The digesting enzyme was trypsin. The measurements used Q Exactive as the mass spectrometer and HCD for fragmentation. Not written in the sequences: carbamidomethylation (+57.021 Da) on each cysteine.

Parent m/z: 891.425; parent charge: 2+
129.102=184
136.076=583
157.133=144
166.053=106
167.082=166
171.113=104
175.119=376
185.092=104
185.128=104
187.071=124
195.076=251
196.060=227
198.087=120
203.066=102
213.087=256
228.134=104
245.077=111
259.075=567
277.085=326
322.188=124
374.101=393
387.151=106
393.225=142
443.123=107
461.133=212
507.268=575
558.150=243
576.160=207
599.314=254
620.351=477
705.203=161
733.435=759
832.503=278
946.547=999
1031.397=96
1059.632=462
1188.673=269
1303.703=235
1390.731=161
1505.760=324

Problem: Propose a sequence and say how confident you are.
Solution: EM(ox)DSDEINVLINAFR, confident, 99%

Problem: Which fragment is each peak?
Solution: y1 = 175.119 | y2 = 322.188 | y3 = 393.225 | y4 = 507.268 | y5 = 620.351 | y6 = 733.435 | y7 = 832.503 | y8 = 946.547 | y9 = 1059.632 | y10 = 1188.673 | y11 = 1303.703 | y12 = 1390.731 | y13 = 1505.760 | b2 = 277.085 | b2-CH4SO = 213.087 | b2-H2O = 259.075 | b3-H2O = 374.101 | b4-H2O = 461.133 | b5-H2O = 576.160 | b6-H2O = 705.203 | b9-H2O = 1031.397 | DS internal = 203.066 | IN internal = 228.134 | DE internal = 245.077

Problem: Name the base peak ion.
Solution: mz=946.547; ion=y8; description=the last 8 residues (NVLINAFR), charge 1+

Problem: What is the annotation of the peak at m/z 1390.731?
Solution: That's y12 at m/z 1390.731, in other words the last 12 residues (SDEINVLINAFR), charge 1+.